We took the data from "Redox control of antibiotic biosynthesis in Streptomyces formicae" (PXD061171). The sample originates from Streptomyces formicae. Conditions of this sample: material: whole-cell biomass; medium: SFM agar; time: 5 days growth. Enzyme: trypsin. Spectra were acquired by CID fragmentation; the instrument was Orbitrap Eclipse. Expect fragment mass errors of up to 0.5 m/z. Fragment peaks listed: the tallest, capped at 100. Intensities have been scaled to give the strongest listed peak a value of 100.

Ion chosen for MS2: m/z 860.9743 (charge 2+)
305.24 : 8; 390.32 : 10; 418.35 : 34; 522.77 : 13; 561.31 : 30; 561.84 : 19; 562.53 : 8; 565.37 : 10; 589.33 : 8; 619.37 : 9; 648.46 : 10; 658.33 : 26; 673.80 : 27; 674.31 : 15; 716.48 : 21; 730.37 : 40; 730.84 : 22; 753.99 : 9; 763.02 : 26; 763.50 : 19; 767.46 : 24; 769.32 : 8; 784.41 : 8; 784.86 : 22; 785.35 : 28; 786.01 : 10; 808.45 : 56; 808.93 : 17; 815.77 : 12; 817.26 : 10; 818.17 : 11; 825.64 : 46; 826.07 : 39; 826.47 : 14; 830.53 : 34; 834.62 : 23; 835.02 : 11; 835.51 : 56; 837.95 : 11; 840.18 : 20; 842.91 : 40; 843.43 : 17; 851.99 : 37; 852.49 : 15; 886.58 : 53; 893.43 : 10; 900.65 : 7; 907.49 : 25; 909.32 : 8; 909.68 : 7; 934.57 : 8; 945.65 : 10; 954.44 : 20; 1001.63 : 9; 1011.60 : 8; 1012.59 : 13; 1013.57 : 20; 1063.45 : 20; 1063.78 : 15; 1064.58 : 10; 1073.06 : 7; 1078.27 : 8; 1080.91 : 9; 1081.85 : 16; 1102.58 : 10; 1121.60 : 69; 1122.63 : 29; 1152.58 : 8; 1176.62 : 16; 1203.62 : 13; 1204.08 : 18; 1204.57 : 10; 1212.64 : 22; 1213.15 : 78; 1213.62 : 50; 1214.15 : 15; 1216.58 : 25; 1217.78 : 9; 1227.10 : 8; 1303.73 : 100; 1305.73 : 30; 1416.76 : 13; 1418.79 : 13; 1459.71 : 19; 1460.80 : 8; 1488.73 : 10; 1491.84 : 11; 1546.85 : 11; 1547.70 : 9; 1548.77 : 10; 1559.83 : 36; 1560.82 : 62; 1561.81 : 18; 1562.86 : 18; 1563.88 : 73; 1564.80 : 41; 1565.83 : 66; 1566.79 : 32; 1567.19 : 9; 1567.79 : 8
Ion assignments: 658.33 y5; 886.58 y7 +VE; 1001.63 y8 +D; 1102.58 y9 +T; 1216.58 y11 +GG; 1303.73 y12 +S; 418.35 b1 +(+304.21)-I; 619.37 b4 +SGG; 835.51 b6 +TD; 934.57 b7 +V; 1176.62 b9 +EL; 1305.73 b10 +E; 1418.79 b11 +L; 1546.85 b12 +Q; 769.32 y6-H2O; 390.32 a1; 851.99 parent-H2O^2; 1217.78 y11 M+1; 1547.70 b12 M+1
Peptide: (+304.21)-ISGGTDVELELQR, tentative; alternatively (+304.21)-LSGGTDVELELQR, tentative
These differ only by I and L, which have the same mass.
Precursor neutral mass: 1719.934 Da